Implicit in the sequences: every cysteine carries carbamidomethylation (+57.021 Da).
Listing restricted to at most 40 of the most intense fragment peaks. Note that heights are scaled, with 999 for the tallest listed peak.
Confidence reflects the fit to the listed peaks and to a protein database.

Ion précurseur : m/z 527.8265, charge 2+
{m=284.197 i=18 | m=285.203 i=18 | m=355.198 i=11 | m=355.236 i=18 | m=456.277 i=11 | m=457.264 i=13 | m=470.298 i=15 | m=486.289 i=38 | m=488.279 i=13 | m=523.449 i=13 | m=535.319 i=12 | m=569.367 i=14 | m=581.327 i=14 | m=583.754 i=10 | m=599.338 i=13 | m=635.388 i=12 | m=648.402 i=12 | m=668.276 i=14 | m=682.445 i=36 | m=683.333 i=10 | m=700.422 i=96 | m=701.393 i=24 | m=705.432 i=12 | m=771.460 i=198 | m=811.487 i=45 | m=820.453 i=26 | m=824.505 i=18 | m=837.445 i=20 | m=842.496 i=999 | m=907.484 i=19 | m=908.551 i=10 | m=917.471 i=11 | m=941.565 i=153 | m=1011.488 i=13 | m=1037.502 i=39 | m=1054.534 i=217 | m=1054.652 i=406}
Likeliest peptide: LVAAK[+86.0368]LEPK (fairly confident, 90%)
Precursor mass error: -4.7 ppm
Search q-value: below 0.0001
Measured neutral mass: 1053.638 Da
Order not shown by the fragments: none
Labelled peaks: b3 (284.197), y3-H2O (355.198), b4 (355.236), VAAK[+86.0368] internal (456.277), K[+86.0368]LE internal (457.264), AAK[+86.0368]L internal (470.298), y4 (486.289), b5 (569.367), b6 (682.445), y5 (700.422), y6 (771.460), b7 (811.487), y7 (842.496), b8 (908.551), y8 (941.565), parent (1054.652)

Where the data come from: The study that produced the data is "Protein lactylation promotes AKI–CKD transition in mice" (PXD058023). Material from Mus musculus was analysed. Sample conditions: material: kidney. Protein cleavage by trypsin. Instrument of acquisition: timsTOF Pro. Where isotope peaks gave a fragment's charge, it was converted to its singly charged m/z.